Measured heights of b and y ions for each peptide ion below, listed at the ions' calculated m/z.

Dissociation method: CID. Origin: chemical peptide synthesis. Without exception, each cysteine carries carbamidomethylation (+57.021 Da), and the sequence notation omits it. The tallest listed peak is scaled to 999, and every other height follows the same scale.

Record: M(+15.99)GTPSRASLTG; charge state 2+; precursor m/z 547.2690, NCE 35
177.087 ... 165 = y2
205.064 ... 320 = b2
290.171 ... 44 = y3
306.112 ... 315 = b3
323.652 ... 2 = b6^2
346.190 ... 1 = y7^2
359.171 ... 33 = b7^2
377.203 ... 14 = y4
394.717 ... 43 = y8^2
402.687 ... 31 = b8^2
403.165 ... 31 = b4
445.241 ... 114 = y9^2
448.240 ... 28 = y5
459.229 ... 140 = b9^2
473.751 ... 7 = y10^2
490.197 ... 11 = b5
509.753 ... 886 = b10^2
604.341 ... 20 = y6
646.298 ... 36 = b6
691.373 ... 16 = y7
717.335 ... 69 = b7
788.426 ... 999 = y8
804.367 ... 124 = b8
889.474 ... 30 = y9
917.451 ... 512 = b9
946.495 ... 10 = y10
1018.499 ... 1 = b10

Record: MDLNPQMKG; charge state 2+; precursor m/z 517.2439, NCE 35
204.134 ... 86 = y2
232.120 ... 1 = y4^2
247.075 ... 317 = b2
280.647 ... 2 = y5^2
335.175 ... 67 = y3
360.159 ... 225 = b3
394.210 ... 75 = y7^2
451.724 ... 21 = y8^2
463.233 ... 25 = y4
474.202 ... 535 = b4
479.728 ... 99 = b8^2
560.286 ... 999 = y5
571.254 ... 17 = b5
674.329 ... 560 = y6
699.313 ... 66 = b6
787.413 ... 599 = y7
830.354 ... 226 = b7
902.440 ... 280 = y8
958.448 ... 1 = b8

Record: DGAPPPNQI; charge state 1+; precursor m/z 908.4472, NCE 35
260.160 ... 1 = y2
341.146 ... 1 = b4
374.203 ... 1 = y3
438.198 ... 2 = b5
471.256 ... 17 = y4
535.251 ... 2 = b6
568.309 ... 55 = y5
649.294 ... 13 = b7
665.362 ... 999 = y6
736.399 ... 22 = y7
777.353 ... 34 = b8
793.420 ... 5 = y8

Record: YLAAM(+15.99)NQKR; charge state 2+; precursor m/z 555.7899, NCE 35
175.119 ... 135 = y1
273.161 ... 44 = y4^2
277.155 ... 288 = b2
303.214 ... 113 = y2
346.679 ... 57 = y5^2
348.192 ... 147 = b3
382.198 ... 163 = y6^2
417.716 ... 999 = y7^2
419.229 ... 181 = b4
431.272 ... 104 = y3
468.734 ... 96 = b8^2
474.258 ... 373 = y8^2
545.315 ... 255 = y4
566.264 ... 20 = b5
680.307 ... 87 = b6
692.351 ... 243 = y5
763.388 ... 273 = y6
808.366 ... 56 = b7
834.425 ... 571 = y7
936.461 ... 158 = b8
947.509 ... 17 = y8

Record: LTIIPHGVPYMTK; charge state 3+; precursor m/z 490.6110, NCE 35
147.113 ... 1 = y1
215.139 ... 78 = b2
248.160 ... 1 = y2
320.162 ... 3 = y5^2
328.223 ... 4 = b3
338.213 ... 6 = b6^2
366.724 ... 1 = b7^2
379.201 ... 1 = y3
416.258 ... 7 = b8^2
441.307 ... 6 = b4
466.737 ... 13 = y8^2
515.263 ... 181 = y9^2
538.360 ... 1 = b5
542.264 ... 1 = y4
546.316 ... 1 = b10^2
571.805 ... 83 = y10^2
628.347 ... 999 = y11^2
639.317 ... 30 = y5
675.419 ... 2 = b6
678.871 ... 259 = y12^2
732.440 ... 1 = b7
738.385 ... 2 = y6
795.407 ... 15 = y7
831.509 ... 1 = b8
932.466 ... 1 = y8
1029.519 ... 13 = y9
1091.625 ... 1 = b10
1142.603 ... 1 = y10

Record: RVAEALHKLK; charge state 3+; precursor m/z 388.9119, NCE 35
147.113 ... 66 = y1
194.650 ... 1 = y3^2
228.632 ... 8 = b4^2
256.177 ... 23 = b2
260.197 ... 125 = y2
263.179 ... 318 = y4^2
264.150 ... 64 = b5^2
319.721 ... 109 = y5^2
320.692 ... 30 = b6^2
327.214 ... 96 = b3
355.240 ... 619 = y6^2
389.222 ... 23 = b7^2
419.761 ... 7 = y7^2
453.269 ... 426 = b8^2
455.279 ... 11 = y8^2
456.257 ... 731 = b4
504.814 ... 24 = y9^2
509.811 ... 999 = b9^2
525.351 ... 531 = y4
527.294 ... 989 = b5
638.435 ... 59 = y5
640.378 ... 454 = b6
709.472 ... 18 = y6
777.437 ... 69 = b7
838.515 ... 3 = y7
905.532 ... 2 = b8
909.552 ... 4 = y8

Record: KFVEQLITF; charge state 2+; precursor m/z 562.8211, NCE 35
166.086 ... 68 = y1
267.134 ... 623 = y2
276.171 ... 6 = b2
373.216 ... 7 = b6^2
375.239 ... 52 = b3
380.218 ... 64 = y3
429.758 ... 45 = b7^2
480.282 ... 352 = b8^2
493.302 ... 59 = y4
504.282 ... 56 = b4
621.361 ... 37 = y5
632.340 ... 86 = b5
745.424 ... 141 = b6
750.403 ... 44 = y6
849.472 ... 7 = y7
858.508 ... 999 = b7
959.556 ... 351 = b8
996.540 ... 1 = y8